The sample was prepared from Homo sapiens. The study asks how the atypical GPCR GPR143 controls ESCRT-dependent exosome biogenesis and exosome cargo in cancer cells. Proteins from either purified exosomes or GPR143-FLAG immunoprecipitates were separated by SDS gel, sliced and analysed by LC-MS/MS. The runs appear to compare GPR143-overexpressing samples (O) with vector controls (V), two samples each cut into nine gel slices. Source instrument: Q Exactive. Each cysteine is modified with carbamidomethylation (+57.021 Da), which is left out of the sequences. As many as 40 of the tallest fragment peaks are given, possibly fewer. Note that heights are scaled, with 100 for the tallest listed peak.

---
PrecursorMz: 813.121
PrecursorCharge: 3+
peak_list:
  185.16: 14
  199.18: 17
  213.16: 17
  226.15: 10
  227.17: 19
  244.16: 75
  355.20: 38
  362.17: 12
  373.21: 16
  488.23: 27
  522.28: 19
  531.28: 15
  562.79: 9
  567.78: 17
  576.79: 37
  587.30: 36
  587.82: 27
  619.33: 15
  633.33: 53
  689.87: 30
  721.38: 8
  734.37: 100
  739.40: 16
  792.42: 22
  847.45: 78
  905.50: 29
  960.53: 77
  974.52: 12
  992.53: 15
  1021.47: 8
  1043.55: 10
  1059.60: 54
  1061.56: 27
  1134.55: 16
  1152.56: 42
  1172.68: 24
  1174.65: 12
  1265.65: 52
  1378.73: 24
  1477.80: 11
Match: LLLDHEALSCLLVLLFVDEPK, probability 0.99
Elemental formula: C113H185N25O32S | Monoisotopic mass: 2436.3338 Da | Share of listed intensity explained: 88% | Backbone bonds with an ion: 15 of 20 | Stretches of unproven order: L3-E6, P20-K21
Peak labels:
244.16,y2
373.21,y3
488.23,y4
587.30,y5
734.37,y6
847.45,y7
960.53,y8
1059.60,y9
1172.68,y10
227.17,b2
721.38,b6
792.42,b7
905.50,b8
992.53,b9
1152.56,b10
576.79,b10^2+
1265.65,b11
633.33,b11^2+
1378.73,b12
689.87,b12^2+
1477.80,b13
739.40,b13^2+
226.15,y2-18
355.20,y3-18
974.52,b9-18
1134.55,b10-18
567.78,b10-18^2+
199.18,a2
185.16,int(LV-28)
213.16,int(LV)
362.17,int(FVD)